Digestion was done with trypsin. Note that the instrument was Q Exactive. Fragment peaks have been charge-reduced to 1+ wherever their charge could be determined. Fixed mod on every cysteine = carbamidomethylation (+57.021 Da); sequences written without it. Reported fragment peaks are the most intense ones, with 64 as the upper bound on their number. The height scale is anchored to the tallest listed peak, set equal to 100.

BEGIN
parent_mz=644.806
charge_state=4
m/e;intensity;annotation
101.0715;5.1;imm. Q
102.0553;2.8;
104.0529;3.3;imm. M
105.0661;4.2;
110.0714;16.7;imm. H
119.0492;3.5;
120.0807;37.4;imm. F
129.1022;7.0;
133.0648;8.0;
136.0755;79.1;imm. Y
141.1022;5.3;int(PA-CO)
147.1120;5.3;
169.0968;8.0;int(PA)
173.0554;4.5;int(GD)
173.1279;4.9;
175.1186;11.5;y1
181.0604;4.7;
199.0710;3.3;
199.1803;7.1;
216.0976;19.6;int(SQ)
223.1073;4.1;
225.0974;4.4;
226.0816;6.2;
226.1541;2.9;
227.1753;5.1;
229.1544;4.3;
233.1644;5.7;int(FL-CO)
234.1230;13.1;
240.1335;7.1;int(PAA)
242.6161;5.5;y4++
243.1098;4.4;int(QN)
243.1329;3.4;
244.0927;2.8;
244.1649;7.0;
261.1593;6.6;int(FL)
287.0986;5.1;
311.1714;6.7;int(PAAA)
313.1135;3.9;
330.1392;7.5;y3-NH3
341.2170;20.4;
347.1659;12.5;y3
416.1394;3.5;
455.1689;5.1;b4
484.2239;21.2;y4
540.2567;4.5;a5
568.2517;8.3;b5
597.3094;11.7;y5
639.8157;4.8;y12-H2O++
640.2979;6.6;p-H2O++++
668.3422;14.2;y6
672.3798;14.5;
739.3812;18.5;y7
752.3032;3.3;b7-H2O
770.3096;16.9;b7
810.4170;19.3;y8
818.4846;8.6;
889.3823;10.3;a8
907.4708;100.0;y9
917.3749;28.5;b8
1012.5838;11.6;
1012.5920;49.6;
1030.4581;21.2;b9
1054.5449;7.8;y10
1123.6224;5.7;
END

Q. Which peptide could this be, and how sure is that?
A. MADHLSDFLYSQNFPAAAIHGDR (very strong)

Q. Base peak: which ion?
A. Assignment for m/z 907.4708: y9, i.e. the last 9 residues (PAAAIHGDR), charge 1+.

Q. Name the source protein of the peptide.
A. RNA helicase (DASC09_000610, A0AAV5QD93, Saccharomycopsis crataegensis), residues 429 to 451.

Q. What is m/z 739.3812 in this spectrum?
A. m/z 739.3812 is identified as y7, representing the last 7 residues (AAIHGDR), charge 1+.